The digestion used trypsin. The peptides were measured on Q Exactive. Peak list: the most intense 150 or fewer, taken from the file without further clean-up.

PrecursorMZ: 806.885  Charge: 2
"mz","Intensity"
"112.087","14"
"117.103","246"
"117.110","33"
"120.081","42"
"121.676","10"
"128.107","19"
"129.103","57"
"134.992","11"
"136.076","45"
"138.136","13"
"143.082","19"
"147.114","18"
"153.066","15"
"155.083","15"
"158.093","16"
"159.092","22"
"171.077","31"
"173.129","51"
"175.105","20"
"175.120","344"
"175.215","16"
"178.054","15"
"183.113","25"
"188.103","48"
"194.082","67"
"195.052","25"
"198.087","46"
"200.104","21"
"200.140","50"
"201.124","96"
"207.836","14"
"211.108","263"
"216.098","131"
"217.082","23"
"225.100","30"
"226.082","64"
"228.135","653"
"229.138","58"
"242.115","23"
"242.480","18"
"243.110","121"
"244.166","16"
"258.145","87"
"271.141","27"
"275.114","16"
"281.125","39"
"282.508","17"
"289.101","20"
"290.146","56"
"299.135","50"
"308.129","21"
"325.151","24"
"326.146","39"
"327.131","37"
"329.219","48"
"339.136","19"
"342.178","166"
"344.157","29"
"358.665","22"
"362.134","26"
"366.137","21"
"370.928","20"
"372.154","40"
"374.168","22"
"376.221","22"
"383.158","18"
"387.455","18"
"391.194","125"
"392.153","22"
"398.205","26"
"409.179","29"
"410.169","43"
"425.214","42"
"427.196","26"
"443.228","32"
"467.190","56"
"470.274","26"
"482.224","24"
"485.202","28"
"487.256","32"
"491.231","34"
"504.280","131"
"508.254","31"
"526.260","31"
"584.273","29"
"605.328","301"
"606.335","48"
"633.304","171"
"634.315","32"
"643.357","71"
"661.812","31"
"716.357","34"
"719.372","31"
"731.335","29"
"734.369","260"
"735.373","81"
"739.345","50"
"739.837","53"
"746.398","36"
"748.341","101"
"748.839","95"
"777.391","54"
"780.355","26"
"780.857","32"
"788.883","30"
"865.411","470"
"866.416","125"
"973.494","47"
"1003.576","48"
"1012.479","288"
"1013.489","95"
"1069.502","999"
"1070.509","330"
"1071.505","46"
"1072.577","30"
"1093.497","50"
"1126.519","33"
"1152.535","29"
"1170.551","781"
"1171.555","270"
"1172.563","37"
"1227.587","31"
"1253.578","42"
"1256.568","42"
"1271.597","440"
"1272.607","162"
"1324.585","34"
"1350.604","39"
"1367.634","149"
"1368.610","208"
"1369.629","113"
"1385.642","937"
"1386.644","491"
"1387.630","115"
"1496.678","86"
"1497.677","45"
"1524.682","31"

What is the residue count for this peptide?
A total of 14 residues.

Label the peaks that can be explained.
- R-NH3 immonium, 112.087
- F immonium, 120.081
- y1-NH3, 158.093
- y1, 175.120
- int. NT-CO, 188.103
- int. NT-H2O, 198.087
- a2, 200.140
- b2-NH3, 211.108
- int. NT, 216.098
- int. TD, 217.082
- b2, 228.135
- b2 isotope, 229.138
- int. QN, 243.110
- y2, 290.146
- b3-NH3, 325.151
- int. QNT-H2O, 326.146
- b3, 342.178
- int. QNT, 344.157
- y3-NH3, 374.168
- y3, 391.194
- b4-H2O, 425.214
- b4, 443.228
- y4-NH3, 487.256
- y4, 504.280
- b5-H2O, 526.260
- b6-NH3, 584.273
- y5, 605.328
- y5 isotope, 606.335
- y6-H2O, 716.357
- b7-NH3, 731.335
- y6, 734.369
- y6 isotope, 735.373
- y13-H2O++, 748.341
- y13-H2O++ isotope, 748.839
- y7, 865.411
- y7 isotope, 866.416
- y8, 1012.479
- y8 isotope, 1013.489
- y9, 1069.502
- y9 isotope, 1070.509
- y9 2nd isotope, 1071.505
- y10-H2O, 1152.535
- y10, 1170.551
- y10 isotope, 1171.555
- y10 2nd isotope, 1172.563
- y11-H2O, 1253.578
- y11, 1271.597
- y11 isotope, 1272.607
- y12-H2O, 1367.634
- y12-NH3, 1368.610
- y12, 1385.642
- y12 isotope, 1386.644
- y13-NH3, 1496.678
- y13-NH3 isotope, 1497.677

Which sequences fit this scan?
VQNTTGFMETLTDR
Reliability: 99%

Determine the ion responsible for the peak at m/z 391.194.
That peak, m/z 391.194, is y3: the last 3 residues (TDR), charge 1+.